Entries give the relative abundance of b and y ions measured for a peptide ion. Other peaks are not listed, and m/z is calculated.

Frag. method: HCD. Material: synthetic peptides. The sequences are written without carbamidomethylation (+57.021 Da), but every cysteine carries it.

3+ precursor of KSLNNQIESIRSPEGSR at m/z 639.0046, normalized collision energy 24
    175.12; 98 y1
    216.13; 90 b2
    319.17; 88 y3
    451.25; 28 y8^2+
    494.76; 241 y9^2+
    545.27; 40 y5
    559.28; 45 y10^2+
    615.83; 86 y11^2+
    642.36; 58 b11^2+
    679.85; 86 y12^2+
    736.88; 127 y13^2+
    793.90; 210 y14^2+
    798.92; 92 b14^2+
    850.44; 407 y15^2+
    870.95; 45 b16^2+
    893.96; 999 y16^2+
    927.49; 42 b8

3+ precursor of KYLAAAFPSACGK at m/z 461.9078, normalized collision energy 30
    147.11; 109 y1
    204.13; 74 y2
    310.15; 773 y6^2+
    364.16; 218 y3
    383.68; 27 y7^2+
    405.25; 35 b3
    435.20; 186 y4
    476.29; 62 b4
    510.78; 14 b10^2+
    522.23; 504 y5
    547.32; 244 b5
    618.36; 757 b6
    619.29; 999 y6
    765.43; 139 b7

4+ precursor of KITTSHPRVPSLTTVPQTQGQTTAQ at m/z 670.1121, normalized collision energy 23
    147.08; 588 y1
    218.11; 220 y2
    319.16; 56 y3
    420.21; 66 y4
    507.29; 84 b14^3+
    510.80; 21 b9^2+
    540.31; 85 b15^3+
    572.66; 26 b16^3+
    605.29; 45 y6
    615.35; 46 b17^3+
    649.03; 62 b18^3+
    659.39; 25 b12^2+
    709.91; 58 b13^2+
    710.73; 45 b20^3+
    733.35; 40 y7
    753.41; 74 b21^3+
    760.43; 276 b14^2+
    787.10; 98 b22^3+
    809.97; 999 b15^2+
    834.40; 61 y8
    922.52; 94 b17^2+
    973.05; 34 b18^2+
    1037.08; 40 b19^2+
    1059.51; 172 y10

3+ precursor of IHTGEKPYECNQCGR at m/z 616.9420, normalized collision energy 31
    175.12; 28 y1
    232.14; 55 y2
    251.15; 999 b2
    260.62; 3 y4^2+
    317.64; 4 y5^2+
    352.20; 103 b3
    382.21; 8 b7^2+
    392.17; 96 y3
    397.66; 25 y6^2+
    409.22; 5 b4
    462.18; 5 y7^2+
    463.74; 9 b8^2+
    520.23; 94 y4
    528.26; 12 b9^2+
    538.26; 25 b5
    543.71; 8 y8^2+
    592.23; 177 y9^2+
    608.28; 20 b10^2+
    634.27; 110 y5
    656.28; 165 y10^2+
    665.30; 8 b11^2+
    666.36; 18 b6
    720.80; 17 y11^2+
    729.33; 3 b12^2+
    749.31; 175 y12^2+
    794.30; 192 y6
    799.84; 752 y13^2+
    809.34; 4 b13^2+
    868.37; 31 y14^2+
    923.35; 116 y7
    1055.52; 5 b9
    1086.41; 68 y8
    1183.46; 435 y9
    1311.56; 8 y10
    1497.62; 4 y12

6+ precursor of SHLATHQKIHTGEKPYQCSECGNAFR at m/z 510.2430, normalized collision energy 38
    175.12; 536 y1
    225.10; 999 b2
    322.19; 452 y2
    324.17; 55 b6^2+
    338.18; 426 b3
    385.21; 33 b10^3+
    388.20; 52 b7^2+
    393.22; 539 y3
    409.22; 159 b4
    452.24; 38 b8^2+
    480.92; 55 b13^3+
    507.27; 270 y4
    564.29; 326 y5
    577.31; 90 b10^2+
    647.33; 101 b6
    706.35; 42 b18^3+
    720.87; 151 b13^2+
    724.32; 92 y6
    784.92; 59 b14^2+

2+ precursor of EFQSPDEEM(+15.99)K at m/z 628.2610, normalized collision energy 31
    147.11; 59 y1
    277.12; 83 b2
    294.15; 168 y2
    382.66; 227 y6^2+
    405.18; 138 b3
    423.19; 65 y3
    426.18; 49 y7^2+
    490.21; 29 y8^2+
    492.21; 36 b4
    552.23; 137 y4
    667.26; 104 y5
    764.31; 999 y6
    833.33; 79 b7
    851.35; 759 y7
    962.37; 211 b8
    979.40; 96 y8

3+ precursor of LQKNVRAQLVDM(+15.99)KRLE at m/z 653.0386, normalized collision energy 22
    148.06; 137 y1
    242.15; 481 b2
    261.14; 41 y2
    346.69; 159 y5^2+
    370.24; 67 b3
    404.21; 66 y6^2+
    417.25; 34 y3
    453.74; 28 y7^2+
    469.78; 55 b8^2+
    510.28; 28 y8^2+
    526.32; 144 b9^2+
    545.34; 37 y4
    575.86; 164 b10^2+
    633.37; 231 b11^2+
    687.88; 44 y11^2+
    692.38; 104 y5
    706.89; 35 b12^2+
    737.41; 77 y12^2+
    794.44; 446 y13^2+
    807.40; 115 y6
    858.48; 999 y14^2+
    906.47; 62 y7
    1019.56; 36 y8
    1265.73; 39 b11

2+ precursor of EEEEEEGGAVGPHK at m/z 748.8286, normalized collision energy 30
    147.11; 180 y1
    259.09; 979 b2
    381.22; 293 y3
    388.14; 370 b3
    438.25; 713 y4
    537.31; 175 y5
    619.79; 232 y12^2+
    722.39; 961 y8
    851.44; 999 y9
    980.48; 799 y10
    1109.52; 329 y11
    1238.56; 290 y12

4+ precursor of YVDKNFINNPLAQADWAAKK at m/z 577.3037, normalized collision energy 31
    147.11; 336 y1
    240.13; 27 y6^3+
    263.14; 267 b2
    275.21; 96 y2
    302.18; 99 y5^2+
    346.24; 117 y3
    359.70; 28 y6^2+
    378.17; 41 b3
    384.19; 23 b6^2+
    395.22; 54 y7^2+
    400.22; 133 y11^3+
    417.28; 203 y4
    459.25; 59 y8^2+
    494.76; 170 y9^2+
    497.75; 46 b8^2+
    506.26; 55 b4
    551.31; 154 y10^2+
    554.77; 132 b9^2+
    599.83; 999 y11^2+
    603.36; 205 y5
    620.30; 90 b5
    643.68; 40 y17^3+
    656.85; 146 y12^2+
    682.03; 94 y18^3+
    713.88; 195 y13^2+
    715.05; 25 y19^3+
    718.39; 143 y6
    767.37; 353 b6
    770.42; 34 y14^2+
    789.43; 270 y7
    880.46; 72 b7
    900.97; 35 y16^2+
    917.48; 180 y8
    988.52; 358 y9
    994.50; 80 b8
    1101.61; 57 y10
    1108.54; 43 b9
    1198.66; 95 y11

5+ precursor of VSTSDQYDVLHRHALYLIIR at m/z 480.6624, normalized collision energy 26
    175.12; 151 y1
    187.11; 257 b2
    201.15; 58 y3^2+
    257.69; 36 y4^2+
    288.20; 677 y2
    339.22; 14 y5^2+
    375.19; 37 b4
    401.29; 639 y3
    431.26; 45 y10^3+
    468.96; 85 y11^3+
    490.21; 138 b5
    499.81; 35 y8^2+
    501.98; 174 y12^3+
    514.37; 223 y4
    540.32; 628 y13^3+
    577.86; 99 y9^2+
    594.68; 999 y14^3+
    618.27; 46 b6
    629.31; 17 b16^3+
    637.36; 90 y15^3+
    646.39; 252 y10^2+
    675.71; 122 y16^3+
    677.43; 187 y5
    702.93; 249 y11^2+
    704.72; 247 y17^3+
    752.47; 105 y12^2+
    790.52; 101 y6
    809.98; 98 y13^2+
    861.56; 44 y7
    861.93; 37 b15^2+
    891.51; 30 y14^2+
    943.46; 43 b16^2+
    998.61; 15 y8

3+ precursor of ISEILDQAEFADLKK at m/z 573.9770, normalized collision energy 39
    147.11; 603 y1
    201.12; 769 b2
    275.21; 595 y2
    330.17; 999 b3
    388.29; 565 y3
    443.25; 324 b4
    503.32; 230 y4
    525.28; 48 y9^2+
    556.33; 146 b5
    582.80; 98 y10^2+
    639.34; 93 y11^2+
    721.42; 459 y6
    850.47; 313 y7
    870.46; 50 b8
    921.50; 450 y8
    1049.56; 134 y9
    1164.59; 375 y10
    1277.67; 170 y11

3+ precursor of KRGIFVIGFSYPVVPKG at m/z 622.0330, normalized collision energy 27
    204.13; 91 y2
    285.20; 14 b2
    298.69; 414 y6^2+
    301.19; 999 y3
    301.69; 27 b5^2+
    351.23; 287 b6^2+
    380.22; 129 y7^2+
    400.26; 145 y4
    407.77; 365 b7^2+
    436.28; 170 b8^2+
    455.31; 34 b4
    497.27; 48 y9^2+
    499.32; 49 y5
    509.81; 213 b9^2+
    553.33; 225 b10^2+
    582.33; 48 y11^2+
    596.38; 951 y6
    602.38; 92 b5
    634.86; 258 b11^2+
    683.39; 74 b12^2+
    701.45; 445 b6
    732.92; 166 b13^2+
    759.44; 247 y7
    782.46; 302 b14^2+
    814.53; 182 b7
    846.47; 376 y8
    871.55; 159 b8
    993.54; 130 y9
    1018.62; 62 b9
    1050.56; 449 y10
    1105.65; 44 b10
    1163.65; 64 y11
    1268.71; 67 b11

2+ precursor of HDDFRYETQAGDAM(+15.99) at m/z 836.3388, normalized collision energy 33
    166.05; 888 y1
    237.09; 550 y2
    253.09; 359 b2
    352.12; 95 y3
    368.12; 176 b3
    409.14; 58 y4
    480.18; 105 y5
    482.20; 145 b7^2+
    515.19; 55 b4
    532.73; 70 b8^2+
    596.75; 330 b9^2+
    632.27; 197 b10^2+
    660.78; 124 b11^2+
    671.29; 71 b5
    709.28; 94 y7
    710.30; 62 y12^2+
    718.30; 999 b12^2+
    753.82; 242 b13^2+
    834.35; 52 b6
    963.40; 168 b7
    1064.44; 100 b8
    1192.50; 196 b9
    1263.54; 136 b10
    1304.56; 57 y11
    1320.56; 77 b11
    1419.58; 42 y12
    1435.59; 247 b12
    1506.62; 51 b13
    1534.61; 47 y13